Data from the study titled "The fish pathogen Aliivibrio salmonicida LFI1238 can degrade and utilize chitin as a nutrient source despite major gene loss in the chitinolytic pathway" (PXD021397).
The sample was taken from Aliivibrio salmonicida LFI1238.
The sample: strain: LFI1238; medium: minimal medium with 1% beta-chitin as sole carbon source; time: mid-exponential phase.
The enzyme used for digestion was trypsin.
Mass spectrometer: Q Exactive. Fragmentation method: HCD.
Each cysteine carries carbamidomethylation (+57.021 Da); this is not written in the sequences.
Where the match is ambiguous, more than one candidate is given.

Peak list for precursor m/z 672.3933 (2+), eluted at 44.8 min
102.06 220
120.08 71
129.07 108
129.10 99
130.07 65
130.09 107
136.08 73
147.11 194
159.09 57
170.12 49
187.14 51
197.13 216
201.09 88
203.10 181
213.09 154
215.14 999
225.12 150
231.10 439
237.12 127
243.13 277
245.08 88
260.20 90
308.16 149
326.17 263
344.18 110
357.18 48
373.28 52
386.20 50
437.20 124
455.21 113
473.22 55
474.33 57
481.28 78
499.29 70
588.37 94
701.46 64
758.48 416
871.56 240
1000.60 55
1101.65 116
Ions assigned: y1 +K = 147.11 | y2 +I = 260.20 | y3 +L = 373.28 | y4 +T = 474.33 | y5 +N = 588.37 | y6 +L = 701.46 | y7 +G = 758.48 | y8 +L = 871.56 | y9 +E = 1000.60 | y10 +T = 1101.65 | b2 +EI = 243.13 | b3 +T = 344.18 | b4 +E = 473.22 | y1-H2O = 129.10 | y1-NH3 = 130.09 | b2-H2O = 225.12 | b3-H2O = 326.17 | b4-H2O = 455.21 | a1 = 102.06 | a2 = 215.14 | int. TE-CO = 203.10 | int. TE-H2O = 213.09 | int. TE = 231.10 | int. GLNT = 386.20
Likeliest peptide: EITELGLNTLIK - confident, 99%
Theoretical neutral mass: 1342.7708 Da; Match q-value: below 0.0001; Species: Aliivibrio salmonicida; Neutral mass: 1342.772 Da; Stretches of unproven order: E1-I2